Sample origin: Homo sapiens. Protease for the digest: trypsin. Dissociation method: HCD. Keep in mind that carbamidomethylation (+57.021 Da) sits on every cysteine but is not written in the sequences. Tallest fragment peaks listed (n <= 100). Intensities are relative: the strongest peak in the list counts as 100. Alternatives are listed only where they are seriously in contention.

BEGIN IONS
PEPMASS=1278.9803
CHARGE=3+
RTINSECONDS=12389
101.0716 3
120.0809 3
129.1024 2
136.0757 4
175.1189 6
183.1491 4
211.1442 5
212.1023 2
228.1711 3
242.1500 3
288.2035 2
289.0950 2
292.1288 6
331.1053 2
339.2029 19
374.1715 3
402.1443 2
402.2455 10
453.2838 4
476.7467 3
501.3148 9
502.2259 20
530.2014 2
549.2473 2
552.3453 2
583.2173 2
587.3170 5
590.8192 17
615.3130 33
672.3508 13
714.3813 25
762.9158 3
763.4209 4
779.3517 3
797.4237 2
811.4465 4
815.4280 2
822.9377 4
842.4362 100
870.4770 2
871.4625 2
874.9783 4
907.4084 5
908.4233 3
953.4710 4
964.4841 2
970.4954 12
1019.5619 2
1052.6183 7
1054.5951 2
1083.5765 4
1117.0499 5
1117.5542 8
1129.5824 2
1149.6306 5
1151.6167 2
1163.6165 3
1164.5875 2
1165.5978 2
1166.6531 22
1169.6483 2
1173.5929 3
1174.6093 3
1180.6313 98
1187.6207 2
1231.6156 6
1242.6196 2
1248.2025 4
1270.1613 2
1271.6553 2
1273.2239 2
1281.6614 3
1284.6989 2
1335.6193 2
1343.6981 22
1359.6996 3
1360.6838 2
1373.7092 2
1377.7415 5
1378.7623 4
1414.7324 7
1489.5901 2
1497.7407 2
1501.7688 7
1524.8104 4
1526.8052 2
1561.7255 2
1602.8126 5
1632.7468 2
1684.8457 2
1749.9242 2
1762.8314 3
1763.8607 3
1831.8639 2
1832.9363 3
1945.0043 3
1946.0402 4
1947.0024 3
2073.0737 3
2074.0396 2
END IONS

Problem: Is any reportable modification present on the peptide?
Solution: Yep: cyclisation to pyroglutamate on the N-terminus.

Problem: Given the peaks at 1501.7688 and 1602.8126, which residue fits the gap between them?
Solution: A difference of 101.0438 is observed; it matches threonine (T), residue mass 101.0477.

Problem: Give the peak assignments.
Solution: 175.1189 (y1 +R), 288.2035 (y2 +L), 402.2455 (y3 +N), 501.3148 (y4 +V), 842.4362 (y7 +PED), 970.4954 (y8 +Q), 1083.5765 (y9 +L), 1180.6313 (y10 +P), 590.8192 (y10++), 1343.6981 (y11 +Y), 672.3508 (y11++), 1414.7324 (y12 +A), 1501.7688 (y13 +S), 1602.8126 (y14 +T), 1762.8314 (y15 +C), 374.1715 (b3 +[Gln->pyro-Glu]-QVY), 502.2259 (b4 +Q), 615.3130 (b5 +I), 714.3813 (b6 +V), 1052.6183 (b9 +KPL), 1166.6531 (b10 +N), 1377.7415 (b12 +PN), 1524.8104 (b13 +F), 762.9158 (b13++), 1684.8457 (b14 +C), 1945.0043 (b16 +FL), 2073.0737 (b17 +Q), 1117.0499 (b18++ +C), 953.4710 (y8-NH3), 476.7467 (y8-H2O++), 1163.6165 (y10-NH3), 1149.6306 (b10-NH3), 964.4841 (b16-NH3++), 587.3170 (a5), 183.1491 (internal PL-CO), 211.1442 (internal PL), 212.1023 (internal NP), 228.1711 (internal VK), 242.1500 (internal QI), 289.0950 (internal QC), 292.1288 (internal YQ), 339.2029 (internal PLQ), 453.2838 (internal KPLN), 549.2473 (internal CFLQ), 779.3517 (internal PNFCFL), 101.0716 (imm(Q)), 120.0809 (imm(F)), 136.0757 (imm(Y)), 763.4209 (b13++ iso1), 1117.5542 (b18++ iso1)

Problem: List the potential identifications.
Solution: [Gln->pyro-Glu]-QVYQIVKPLNPNFCFLQCTSAYPLQPEDVNLR (confidence 99%)